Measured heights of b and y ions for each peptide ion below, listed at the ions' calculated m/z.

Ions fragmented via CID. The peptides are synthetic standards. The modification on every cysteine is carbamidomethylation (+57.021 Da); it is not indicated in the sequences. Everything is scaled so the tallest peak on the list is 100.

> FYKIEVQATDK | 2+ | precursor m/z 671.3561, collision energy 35
262.14 ... 3 (y2)
311.14 ... 6 (b2)
331.18 ... 1 (y6²⁺)
341.18 ... 1 (b5²⁺)
363.19 ... 4 (y3)
390.72 ... 1 (b6²⁺)
395.70 ... 1 (y7²⁺)
434.22 ... 9 (y4)
439.23 ... 9 (b3)
452.24 ... 1 (y8²⁺)
454.75 ... 1 (b7²⁺)
490.27 ... 1 (b8²⁺)
516.29 ... 87 (y9²⁺)
540.79 ... 1 (b9²⁺)
552.32 ... 39 (b4)
562.28 ... 11 (y5)
597.82 ... 13 (y10²⁺)
598.30 ... 8 (b10²⁺)
661.35 ... 27 (y6)
681.36 ... 7 (b5)
780.43 ... 9 (b6)
790.39 ... 88 (y7)
903.48 ... 100 (y8)
908.49 ... 5 (b7)
979.52 ... 4 (b8)
1031.57 ... 31 (y9)
1080.57 ... 3 (b9)
1194.64 ... 1 (y10)
1195.60 ... 7 (b10)

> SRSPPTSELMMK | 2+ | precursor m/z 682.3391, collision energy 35
244.14 ... 15 (b2)
278.15 ... 33 (y2)
313.67 ... 3 (b6²⁺)
331.17 ... 15 (b3)
357.18 ... 2 (b7²⁺)
409.19 ... 26 (y3)
420.20 ... 2 (y7²⁺)
421.70 ... 11 (b8²⁺)
428.23 ... 2 (b4)
478.25 ... 56 (b9²⁺)
517.26 ... 20 (y9²⁺)
522.28 ... 46 (y4)
525.28 ... 6 (b5)
543.77 ... 25 (b10²⁺)
560.77 ... 5 (y10²⁺)
609.29 ... 17 (b11²⁺)
626.33 ... 16 (b6)
651.32 ... 30 (y5)
713.36 ... 7 (b7)
738.35 ... 7 (y6)
839.40 ... 3 (y7)
842.40 ... 77 (b8)
936.45 ... 8 (y8)
955.48 ... 63 (b9)
1033.51 ... 38 (y9)
1086.52 ... 100 (b10)
1120.54 ... 29 (y10)
1217.57 ... 59 (b11)

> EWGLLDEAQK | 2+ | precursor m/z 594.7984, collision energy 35
275.17 ... 3 (y2)
316.13 ... 6 (b2)
346.21 ... 11 (y3)
352.18 ... 1 (y6²⁺)
373.15 ... 2 (b3)
408.73 ... 1 (y7²⁺)
437.24 ... 5 (y8²⁺)
475.25 ... 19 (y4)
486.23 ... 5 (b4)
530.28 ... 1 (y9²⁺)
590.28 ... 12 (y5)
599.32 ... 1 (b5)
703.36 ... 100 (y6)
714.35 ... 2 (b6)
816.45 ... 4 (y7)
843.39 ... 1 (b7)
873.47 ... 24 (y8)
914.43 ... 1 (b8)
1042.48 ... 2 (b9)
1059.55 ... 1 (y9)

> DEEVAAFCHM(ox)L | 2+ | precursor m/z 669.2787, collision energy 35
245.08 ... 15 (b2)
279.14 ... 2 (y2)
362.15 ... 1 (y5²⁺)
374.12 ... 35 (b3)
416.20 ... 18 (y3)
433.19 ... 3 (y7²⁺)
473.19 ... 32 (b4)
530.21 ... 4 (b9²⁺)
544.22 ... 30 (b5)
547.24 ... 21 (y9²⁺)
576.23 ... 50 (y4)
603.73 ... 56 (b10²⁺)
611.77 ... 10 (y10²⁺)
615.26 ... 52 (b6)
723.30 ... 88 (y5)
762.33 ... 30 (b7)
794.33 ... 76 (y6)
865.37 ... 100 (y7)
922.36 ... 14 (b8)
964.44 ... 22 (y8)
1059.42 ... 3 (b9)
1093.48 ... 15 (y9)
1206.46 ... 1 (b10)
1222.52 ... 1 (y10)

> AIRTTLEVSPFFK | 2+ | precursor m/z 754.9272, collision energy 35
294.18 ... 20 (y2)
341.23 ... 5 (b3)
393.23 ... 4 (b7²⁺)
427.23 ... 17 (y7²⁺)
441.25 ... 6 (y3)
442.28 ... 4 (b4)
486.28 ... 6 (b9²⁺)
534.81 ... 8 (b10²⁺)
538.30 ... 67 (y4)
543.32 ... 4 (b5)
608.34 ... 16 (b11²⁺)
625.33 ... 35 (y5)
656.41 ... 10 (b6)
681.87 ... 8 (b12²⁺)
719.41 ... 13 (y12²⁺)
724.40 ... 36 (y6)
785.45 ... 45 (b7)
853.45 ... 8 (y7)
884.52 ... 50 (b8)
966.53 ... 6 (y8)
971.55 ... 100 (b9)
1067.58 ... 7 (y9)
1068.60 ... 4 (b10)
1168.62 ... 16 (y10)
1215.67 ... 57 (b11)
1324.73 ... 1 (y11)
1362.74 ... 35 (b12)

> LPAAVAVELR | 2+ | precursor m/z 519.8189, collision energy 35
175.12 ... 3 (y1)
211.14 ... 7 (b2)
282.18 ... 7 (b3)
288.20 ... 14 (y2)
294.18 ... 1 (y5²⁺)
343.71 ... 1 (y6²⁺)
353.22 ... 11 (b4)
379.23 ... 1 (y7²⁺)
414.75 ... 1 (y8²⁺)
417.25 ... 11 (y3)
452.29 ... 20 (b5)
463.28 ... 100 (y9²⁺)
516.31 ... 2 (y4)
523.32 ... 1 (b6)
587.35 ... 63 (y5)
622.39 ... 4 (b7)
686.42 ... 38 (y6)
751.43 ... 4 (b8)
757.46 ... 23 (y7)
828.49 ... 34 (y8)
864.52 ... 1 (b9)
925.55 ... 5 (y9)

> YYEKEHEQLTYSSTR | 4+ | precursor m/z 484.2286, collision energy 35
175.12 ... 4 (y1)
182.10 ... 2 (y3²⁺)
225.62 ... 15 (y4²⁺)
276.17 ... 11 (y2)
284.13 ... 1 (b6³⁺)
292.64 ... 1 (b4²⁺)
307.15 ... 20 (y5²⁺)
327.13 ... 8 (b2)
327.14 ... 8 (b7³⁺)
357.16 ... 2 (b5²⁺)
357.67 ... 3 (y6²⁺)
363.20 ... 37 (y3)
407.52 ... 7 (b9³⁺)
407.87 ... 7 (y10³⁺)
414.22 ... 7 (y7²⁺)
425.69 ... 6 (b6²⁺)
441.21 ... 100 (b10³⁺)
450.23 ... 59 (y4)
456.18 ... 7 (b3)
493.58 ... 1 (y12³⁺)
495.56 ... 5 (b11³⁺)
524.57 ... 60 (b12³⁺)
536.59 ... 1 (y13³⁺)
554.24 ... 10 (b8²⁺)
584.27 ... 1 (b4)
587.27 ... 2 (b14³⁺)
590.95 ... 22 (y14³⁺)
610.78 ... 44 (b9²⁺)
611.30 ... 44 (y10²⁺)
613.29 ... 39 (y5)
661.31 ... 94 (b10²⁺)
675.82 ... 1 (y11²⁺)
713.31 ... 1 (b5)
714.34 ... 1 (y6)
742.84 ... 66 (b11²⁺)
786.35 ... 5 (b12²⁺)
804.39 ... 1 (y13²⁺)
827.43 ... 1 (y7)
850.37 ... 1 (b6)
880.39 ... 1 (b14²⁺)
979.42 ... 1 (b7)
1107.47 ... 1 (b8)
1220.56 ... 1 (b9)

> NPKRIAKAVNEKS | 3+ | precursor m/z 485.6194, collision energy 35
212.10 ... 1 (b2)
234.14 ... 5 (y2)
239.12 ... 1 (y4²⁺)
248.65 ... 1 (b4²⁺)
288.65 ... 1 (y5²⁺)
324.17 ... 1 (y6²⁺)
340.20 ... 1 (b3)
340.71 ... 2 (b6²⁺)
363.19 ... 2 (y3)
388.22 ... 6 (y7²⁺)
404.76 ... 14 (b7²⁺)
423.74 ... 3 (y8²⁺)
440.28 ... 10 (b8²⁺)
477.23 ... 3 (y4)
489.81 ... 2 (b9²⁺)
496.30 ... 2 (b4)
546.84 ... 10 (b10²⁺)
558.33 ... 7 (y10²⁺)
576.30 ... 6 (y5)
609.38 ... 4 (b5)
611.36 ... 100 (b11²⁺)
622.38 ... 11 (y11²⁺)
647.34 ... 10 (y6)
670.90 ... 5 (y12²⁺)
675.40 ... 23 (b12²⁺)
680.42 ... 4 (b6)
775.43 ... 2 (y7)
808.52 ... 1 (b7)
846.47 ... 1 (y8)
879.55 ... 1 (b8)
959.55 ... 1 (y9)
978.62 ... 1 (b9)

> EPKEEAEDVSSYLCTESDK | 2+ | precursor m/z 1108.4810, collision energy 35
349.17 ... 8 (y3)
355.20 ... 1 (b3)
478.21 ... 5 (y4)
484.24 ... 2 (b4)
514.23 ... 1 (b9²⁺)
579.26 ... 13 (y5)
595.26 ... 10 (y10²⁺)
601.26 ... 1 (b11²⁺)
613.28 ... 3 (b5)
644.79 ... 1 (y11²⁺)
684.32 ... 4 (b6)
702.30 ... 4 (y12²⁺)
739.29 ... 34 (y6)
739.34 ... 34 (b13²⁺)
802.34 ... 2 (y14²⁺)
813.36 ... 3 (b7)
819.35 ... 1 (b14²⁺)
852.38 ... 31 (y7)
866.86 ... 1 (y15²⁺)
928.39 ... 10 (b8)
931.39 ... 1 (y16²⁺)
934.40 ... 1 (b16²⁺)
977.91 ... 2 (b17²⁺)
995.43 ... 100 (y17²⁺)
1015.44 ... 24 (y8)
1027.46 ... 13 (b9)
1035.43 ... 12 (b18²⁺)
1102.47 ... 6 (y9)
1114.49 ... 1 (b10)
1189.50 ... 83 (y10)
1201.52 ... 3 (b11)
1288.57 ... 71 (y11)
1364.59 ... 6 (b12)
1403.60 ... 38 (y12)
1477.67 ... 8 (b13)
1532.64 ... 22 (y13)
1603.68 ... 26 (y14)
1637.70 ... 2 (b14)
1732.72 ... 8 (y15)
1738.75 ... 1 (b15)
1861.76 ... 10 (y16)
1867.79 ... 2 (b16)
1989.86 ... 1 (y17)

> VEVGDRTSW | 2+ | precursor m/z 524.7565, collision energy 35
205.10 ... 12 (y1)
229.12 ... 60 (b2)
275.14 ... 1 (y4²⁺)
292.13 ... 6 (y2)
328.19 ... 11 (b3)
361.17 ... 1 (y6²⁺)
379.20 ... 1 (b7²⁺)
385.21 ... 2 (b4)
393.18 ... 2 (y3)
410.70 ... 31 (y7²⁺)
422.71 ... 2 (b8²⁺)
475.22 ... 4 (y8²⁺)
500.24 ... 2 (b5)
549.28 ... 4 (y4)
656.34 ... 4 (b6)
664.30 ... 7 (y5)
721.33 ... 54 (y6)
757.38 ... 8 (b7)
820.39 ... 100 (y7)
844.42 ... 24 (b8)
949.44 ... 4 (y8)